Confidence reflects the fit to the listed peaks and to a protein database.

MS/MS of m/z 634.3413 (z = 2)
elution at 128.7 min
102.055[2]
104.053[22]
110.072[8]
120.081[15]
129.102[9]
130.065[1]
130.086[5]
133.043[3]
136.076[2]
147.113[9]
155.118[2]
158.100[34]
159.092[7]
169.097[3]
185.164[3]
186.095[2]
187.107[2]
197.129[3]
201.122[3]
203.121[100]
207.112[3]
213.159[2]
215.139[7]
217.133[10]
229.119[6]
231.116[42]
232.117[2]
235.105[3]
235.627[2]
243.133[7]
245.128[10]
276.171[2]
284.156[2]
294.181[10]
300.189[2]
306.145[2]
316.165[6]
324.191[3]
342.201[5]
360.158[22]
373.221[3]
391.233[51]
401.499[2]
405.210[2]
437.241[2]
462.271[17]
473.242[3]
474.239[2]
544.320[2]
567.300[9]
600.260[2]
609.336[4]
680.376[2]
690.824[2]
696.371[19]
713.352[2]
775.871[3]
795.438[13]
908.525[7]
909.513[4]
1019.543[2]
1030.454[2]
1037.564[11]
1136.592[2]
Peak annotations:
| m/z | ion |
|---|---|
| 102.055 | Imm-E |
| 104.053 | Imm-M |
| 120.081 | Imm-F |
| 129.102 | y1-H2O |
| 130.086 | y1-NH3 |
| 147.113 | y1 |
| 169.097 | int. AP |
| 185.164 | int. LV-CO |
| 187.107 | int. VS |
| 201.122 | int. VE-CO |
| 203.121 | a2 |
| 207.112 | int. SF-CO |
| 213.159 | int. LV |
| 215.139 | int. EL-CO |
| 217.133 | int. PF-CO |
| 229.119 | int. VE |
| 231.116 | b2 |
| 232.117 | b2 M+1 |
| 235.105 | int. SF |
| 243.133 | int. EL |
| 245.128 | int. PF |
| 276.171 | y2-H2O |
| 294.181 | y2 |
| 300.189 | int. LVS |
| 306.145 | int. SFA |
| 316.165 | int. FAP |
| 324.191 | int. VEL-H2O |
| 342.201 | int. VEL |
| 360.158 | b3 |
| 373.221 | y3-H2O |
| 391.233 | y3 |
| 405.210 | int. VSFA |
| 462.271 | y4 |
| 473.242 | b4 |
| 609.336 | y5 |
| 696.371 | y6 |
| 795.438 | y7 |
| 908.525 | y8 |
| 1037.564 | y9 |
Suggested sequence: MVELVSFAPFK 99%
Mods: none
Explained intensity: 81%
Cleavages seen: 9 of 10
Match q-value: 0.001
Protein: Nucleolar protein 56 (DASC09_020880, A0AAV5QJ14)
Position in protein: 47-57

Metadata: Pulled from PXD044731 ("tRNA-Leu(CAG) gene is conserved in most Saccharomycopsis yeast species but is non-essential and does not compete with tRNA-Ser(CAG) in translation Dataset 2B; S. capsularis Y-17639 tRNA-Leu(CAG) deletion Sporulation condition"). The sample was sourced from Saccharomycopsis capsularis. Peptides were generated by digestion with trypsin. The peptide ions were fragmented by HCD; the mass spectrometer was Q Exactive.